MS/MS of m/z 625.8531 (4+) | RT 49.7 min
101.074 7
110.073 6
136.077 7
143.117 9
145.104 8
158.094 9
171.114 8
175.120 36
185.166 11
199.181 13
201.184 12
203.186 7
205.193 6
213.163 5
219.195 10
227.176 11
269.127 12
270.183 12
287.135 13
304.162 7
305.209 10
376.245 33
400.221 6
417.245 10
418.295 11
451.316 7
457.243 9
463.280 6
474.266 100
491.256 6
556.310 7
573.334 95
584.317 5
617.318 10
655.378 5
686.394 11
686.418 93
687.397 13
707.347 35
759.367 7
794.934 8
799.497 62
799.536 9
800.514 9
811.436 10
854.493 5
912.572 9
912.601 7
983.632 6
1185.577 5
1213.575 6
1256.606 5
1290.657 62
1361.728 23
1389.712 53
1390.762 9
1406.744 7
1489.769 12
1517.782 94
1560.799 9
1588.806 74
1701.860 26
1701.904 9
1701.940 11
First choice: [iTRAQ8plex]-ASEDLRQEGVQALILVGLER
Certainty: 0.99
Next best: -
Calculated mass: 2499.3964 Da
Precursor error: -5.2 ppm
Bonds covered: 15 of 19
Protein: Collagen type VI alpha 3 chain (COL6A3, A0ABI7X184)
Taxon: Felis catus
Precursor neutral mass: 2499.383 Da
Residues whose order the peaks leave open: E3-D4, L5-E8
Fragment assignments: 175.120 (y1), 304.162 (y2), 417.245 (y3), 474.266 (y4), 573.334 (y5), 686.418 (y6), 799.497 (y7), 912.601 (y8), 983.632 (y9), 376.245 (b1), 463.280 (b2), 707.347 (b4), 617.318 (b8^2+), 1290.657 (b9), 1389.712 (b10), 1517.782 (b11), 1588.806 (b12), 1701.904 (b13), 158.094 (y1-17), 287.135 (y2-17), 400.221 (y3-17), 457.243 (y4-17), 556.310 (y5-17), 1361.728 (a10), 143.117 (int(GL-28)), 171.114 (int(GL)), 199.181 (int(LI-28)), 227.176 (int(LI))

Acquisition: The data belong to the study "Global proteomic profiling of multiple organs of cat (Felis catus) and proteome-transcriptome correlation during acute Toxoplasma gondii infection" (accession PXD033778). The sample originates from Felis catus. Sample conditions: time: 7 days post-infection. The peptides result from digestion with trypsin. The spectra were recorded on TripleTOF 5600.